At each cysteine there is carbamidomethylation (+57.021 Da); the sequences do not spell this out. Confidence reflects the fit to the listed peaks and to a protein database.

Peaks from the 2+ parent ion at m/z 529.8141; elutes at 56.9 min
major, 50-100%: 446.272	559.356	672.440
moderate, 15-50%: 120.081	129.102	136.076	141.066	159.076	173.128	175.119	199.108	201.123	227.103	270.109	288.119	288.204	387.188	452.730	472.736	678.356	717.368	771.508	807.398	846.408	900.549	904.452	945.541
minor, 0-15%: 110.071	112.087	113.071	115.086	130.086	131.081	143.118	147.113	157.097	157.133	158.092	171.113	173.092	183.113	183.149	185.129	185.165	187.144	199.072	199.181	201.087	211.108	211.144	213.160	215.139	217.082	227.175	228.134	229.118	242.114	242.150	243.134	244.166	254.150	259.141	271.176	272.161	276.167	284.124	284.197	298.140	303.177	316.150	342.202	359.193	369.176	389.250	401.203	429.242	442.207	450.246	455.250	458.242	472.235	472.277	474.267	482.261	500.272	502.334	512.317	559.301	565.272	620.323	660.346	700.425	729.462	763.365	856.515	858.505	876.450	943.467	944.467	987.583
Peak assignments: 175.12 y(1), 276.17 y(2), 389.25 y(3), 446.27 y(4), 559.36 y(5), 672.44 y(6), 771.51 y(7), 900.55 y(8), 987.58 y(9), 159.08 b(2), 288.12 b(3), 387.19 b(4), 500.27 b(5), 158.09 y(1)-NH3, 259.14 y(2)-NH3, 429.24 y(4)-NH3, 271.18 y(5)-H2O++, 141.07 b(2)-H2O, 270.11 b(3)-H2O, 369.18 b(4)-H2O, 482.26 b(5)-H2O, 131.08 a(2), 359.19 a(4), 472.28 a(5), 143.12 IG-CO internal, 171.11 IG internal, 185.17 VL-CO internal, 187.14 IT-CO internal, 199.07 SE-H2O internal, 199.18 LI-CO internal, 201.12 EV-CO internal, 211.11 EV-H2O internal, 213.16 VL internal, 215.14 IT internal, 217.08 SE internal, 227.18 LI internal, 229.12 EV internal, 272.16 GIT internal, 284.20 LIG internal, 298.14 SEV-H2O internal, 316.15 SEV internal, 342.20 EVL internal, 112.09 immonium R-NH3
Candidate sequences: {"ASEVLIGITR": 0.99}
Molecular formula: C46H83N13O15 | Theoretical neutral mass: 1057.6132 Da | Backbone bonds with an ion: 9 of 9 | Neutral mass: 1057.614 Da | Residues whose order the peaks leave open: none
Looks chimeric with: GVPELDFQR, 2+, precursor 530.78. Ions: 157.10 b(2), 254.15 b(3), 303.18 y(2), 450.25 y(3), 565.27 y(4), 678.36 y(5), 807.40 y(6), 904.45 y(7)

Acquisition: Cleaved with trypsin. Instrument = Orbitrap Exploris 480; fragmentation = HCD.